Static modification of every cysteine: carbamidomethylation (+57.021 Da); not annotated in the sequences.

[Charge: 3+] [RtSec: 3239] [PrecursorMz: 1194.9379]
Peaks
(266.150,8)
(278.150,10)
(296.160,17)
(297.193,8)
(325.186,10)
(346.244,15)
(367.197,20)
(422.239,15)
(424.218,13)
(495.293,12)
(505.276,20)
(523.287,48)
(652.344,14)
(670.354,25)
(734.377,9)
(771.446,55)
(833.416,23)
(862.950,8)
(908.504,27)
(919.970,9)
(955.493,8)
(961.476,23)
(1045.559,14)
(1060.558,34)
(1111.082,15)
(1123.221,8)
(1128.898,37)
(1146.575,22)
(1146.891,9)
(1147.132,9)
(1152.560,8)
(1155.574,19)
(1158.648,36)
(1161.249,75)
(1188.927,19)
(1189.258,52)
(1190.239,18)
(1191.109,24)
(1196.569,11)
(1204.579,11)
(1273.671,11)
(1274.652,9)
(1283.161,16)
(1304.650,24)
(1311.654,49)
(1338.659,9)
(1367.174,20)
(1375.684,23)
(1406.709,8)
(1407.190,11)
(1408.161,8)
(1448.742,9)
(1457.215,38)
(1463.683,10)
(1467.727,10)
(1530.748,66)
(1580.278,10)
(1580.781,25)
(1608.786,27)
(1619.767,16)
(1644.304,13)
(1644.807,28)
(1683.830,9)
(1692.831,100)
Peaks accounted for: 346.244 -> y3+, 771.446 -> y7+, 908.504 -> y8+, 1045.559 -> y9+, 1158.648 -> y10+, 1273.671 -> y11+, 734.377 -> y13++, 862.950 -> y16++, 919.970 -> y17++, 955.493 -> y18++, 1060.558 -> y20++, 1111.082 -> y21++, 1283.161 -> y24++, 1311.654 -> y25++, 1375.684 -> y26++, 1457.215 -> y27++, 1530.748 -> y28++, 1580.278 -> y29++, 1608.786 -> y30++, 1644.304 -> y31++, 1692.831 -> y32++, 1128.898 -> y32+++, 1161.249 -> y33+++, 296.160 -> b3+, 367.197 -> b4+, 424.218 -> b5+, 523.287 -> b6+, 670.354 -> b7+, 833.416 -> b8+, 961.476 -> b9+, 1204.579 -> b11+, 1463.683 -> b14+, 1155.574 -> b23++, 1274.652 -> y24-NH3++, 1367.174 -> y26-NH3++, 1683.830 -> y32-H2O++, 278.150 -> b3-H2O+, 505.276 -> b6-H2O+, 652.344 -> b7-H2O+, 1146.575 -> b23-H2O++, 495.293 -> a6+, 1188.927 -> p-H2O+++, 1189.258 -> p-NH3+++, 266.150 -> PPA internal, 325.186 -> PAGV internal, 422.239 -> PPAGV internal, 1580.781 -> y29++ isotope, 1644.807 -> y31++ isotope
Call: TPPAGVFYQGWSATPIANGSLGHDIHHPRGDAKK
Certainty: almost certain, 99%
Next best: none
Mods: none | Monoisotopic mass: 3581.7916 Da | Precursor mass error: +0.1 ppm | Precursor neutral mass: 3581.792 Da | Residues whose order the peaks leave open: S12-A13, P15-I16, G19-L21, G22-H23, P28-D31, A32-K34

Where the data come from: Peptides were generated by digestion with trypsin. How were the spectra acquired? On Q Exactive HF-X, using HCD.